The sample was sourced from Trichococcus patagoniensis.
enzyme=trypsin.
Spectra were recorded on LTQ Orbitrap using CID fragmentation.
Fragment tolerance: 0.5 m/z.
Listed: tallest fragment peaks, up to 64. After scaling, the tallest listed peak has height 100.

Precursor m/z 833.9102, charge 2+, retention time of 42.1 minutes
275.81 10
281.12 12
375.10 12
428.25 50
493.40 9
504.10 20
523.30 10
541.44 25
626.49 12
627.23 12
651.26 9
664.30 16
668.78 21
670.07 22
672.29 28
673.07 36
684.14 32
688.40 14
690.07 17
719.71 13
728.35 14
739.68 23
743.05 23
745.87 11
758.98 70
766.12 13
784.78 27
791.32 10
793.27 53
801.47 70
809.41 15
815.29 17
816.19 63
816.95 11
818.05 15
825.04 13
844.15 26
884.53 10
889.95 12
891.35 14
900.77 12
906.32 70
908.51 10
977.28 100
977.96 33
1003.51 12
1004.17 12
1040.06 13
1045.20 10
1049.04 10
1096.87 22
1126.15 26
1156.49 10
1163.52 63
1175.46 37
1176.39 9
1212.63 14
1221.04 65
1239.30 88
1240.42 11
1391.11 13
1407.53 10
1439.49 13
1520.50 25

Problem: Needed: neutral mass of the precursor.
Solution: The expression (m/z − 1.00728) × 2 evaluates to 1665.806 Da.

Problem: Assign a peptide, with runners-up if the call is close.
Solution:
1) M[Oxidation]QNGGWAFAM[Oxidation]IPAIK (0.99)

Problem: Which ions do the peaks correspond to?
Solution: 275.81 b2, 428.25 y4, 504.10 b5, 523.30 y5-H2O, 541.44 y5, 673.07 b6-NH3, 688.40 y6, 690.07 b6, 743.05 b7-H2O, 758.98 y7, 825.04 precursor-H2O^2, 906.32 y8, 977.28 y9, 1126.15 b10, 1163.52 y10, 1239.30 b11, 1240.42 b11 iso1, 1407.53 b13, 1520.50 b14

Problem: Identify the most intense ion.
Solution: m/z 977.28 is y9: the last 9 residues (AFAMIPAIK), charge 1+.